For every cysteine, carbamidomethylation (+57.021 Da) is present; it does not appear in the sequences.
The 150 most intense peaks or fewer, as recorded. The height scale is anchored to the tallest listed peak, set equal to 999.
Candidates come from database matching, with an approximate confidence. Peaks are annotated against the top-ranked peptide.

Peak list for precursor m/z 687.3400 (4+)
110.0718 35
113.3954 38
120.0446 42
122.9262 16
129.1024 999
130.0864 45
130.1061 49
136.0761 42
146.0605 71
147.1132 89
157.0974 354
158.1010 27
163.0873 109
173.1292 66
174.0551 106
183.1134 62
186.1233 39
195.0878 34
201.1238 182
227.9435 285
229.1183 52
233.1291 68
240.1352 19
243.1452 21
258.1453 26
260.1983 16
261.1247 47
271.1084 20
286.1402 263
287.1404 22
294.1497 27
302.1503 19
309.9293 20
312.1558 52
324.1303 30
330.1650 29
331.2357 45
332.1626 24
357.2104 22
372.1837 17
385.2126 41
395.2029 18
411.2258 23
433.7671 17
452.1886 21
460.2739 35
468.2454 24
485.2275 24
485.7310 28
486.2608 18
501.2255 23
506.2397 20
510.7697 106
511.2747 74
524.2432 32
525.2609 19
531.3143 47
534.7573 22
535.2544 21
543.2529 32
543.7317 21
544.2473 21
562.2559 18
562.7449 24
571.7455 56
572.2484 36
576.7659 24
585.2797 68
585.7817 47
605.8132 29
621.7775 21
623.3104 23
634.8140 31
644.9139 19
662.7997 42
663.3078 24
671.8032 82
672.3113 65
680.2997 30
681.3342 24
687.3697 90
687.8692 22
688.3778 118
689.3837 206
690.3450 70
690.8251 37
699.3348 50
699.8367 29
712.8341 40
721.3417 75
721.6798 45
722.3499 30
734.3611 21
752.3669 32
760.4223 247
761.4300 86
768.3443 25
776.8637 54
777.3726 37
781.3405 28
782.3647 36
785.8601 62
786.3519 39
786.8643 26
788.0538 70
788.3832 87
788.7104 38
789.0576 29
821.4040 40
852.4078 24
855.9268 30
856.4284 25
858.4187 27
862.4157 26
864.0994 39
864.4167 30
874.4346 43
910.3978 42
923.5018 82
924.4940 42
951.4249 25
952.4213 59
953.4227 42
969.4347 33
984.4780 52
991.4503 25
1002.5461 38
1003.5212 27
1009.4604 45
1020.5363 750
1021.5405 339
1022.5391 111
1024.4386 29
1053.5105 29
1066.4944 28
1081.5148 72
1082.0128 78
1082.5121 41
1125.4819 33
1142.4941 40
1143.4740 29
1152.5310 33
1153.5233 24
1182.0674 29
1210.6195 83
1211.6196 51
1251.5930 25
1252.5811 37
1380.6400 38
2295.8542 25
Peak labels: {"147.1132": "y1", "260.1983": "y2", "331.2357": "y3", "460.2739": "y4", "531.3143": "y5", "689.3837": "y7", "760.4223": "y8", "923.5018": "y9", "1020.5363": "y10", "510.7697": "y10^2", "1210.6195": "y11", "605.8132": "y11^2", "855.9268": "y16^2", "984.4780": "y18^2", "1081.5148": "y20^2", "721.3417": "y20^3", "788.0538": "y22^3", "864.0994": "y24^3", "157.0974": "b2", "286.1402": "b3", "385.2126": "b4", "486.2608": "b5", "130.0864": "y1-NH3", "1002.5461": "y10-H2O", "1003.5212": "y10-NH3", "468.2454": "b5-H2O", "129.1024": "a2", "258.1453": "a3", "173.1292": "internal VT-CO", "183.1134": "internal VT-H2O", "186.1233": "internal GK", "195.0878": "internal GH", "201.1238": "internal VT", "229.1183": "internal VE", "233.1291": "internal PY-CO", "243.1452": "internal GGK", "261.1247": "internal PY", "312.1558": "internal EVT-H2O", "324.1303": "internal GHE", "330.1650": "internal EVT", "332.1626": "internal PYA", "395.2029": "internal TVGH", "452.1886": "internal GHEQ", "110.0718": "immonium H", "136.0761": "immonium Y", "130.1061": "a2+i", "158.1010": "b2+i", "287.1404": "b3+i", "511.2747": "y10^2+i", "721.6798": "y20^3+i", "761.4300": "y8+i", "788.3832": "y22^3+i", "788.7104": "y22^3+2i", "856.4284": "y16^2+i", "1021.5405": "y10+i", "1022.5391": "y10+2i", "1082.0128": "y20^2+i", "1082.5121": "y20^2+2i", "1211.6196": "y11+i"}
Rank 1: GVEVTVGHEQEEGGKW(kyn)PYAGTAEAIK
How sure: 90%
Formula: C120H184N32O42
Monoisotopic mass: 2745.3246 Da
Error: +2.3 ppm
Matched intensity: 62%
Bond coverage: 17 of 25
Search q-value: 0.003
Precursor neutral mass: 2745.331 Da
Order not shown by the fragments: G1-V2, G7-H8, E9-Q10, E11-K15, G20-T21

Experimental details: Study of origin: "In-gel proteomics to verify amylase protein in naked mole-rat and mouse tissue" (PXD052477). Species in the dataset: Mus musculus and Heterocephalus glaber. Sample details: extract: in-gel tryptic digest. The proteins underwent trypsin digestion. Mass spectrometer: Orbitrap Exploris 480. Fragmentation method: HCD.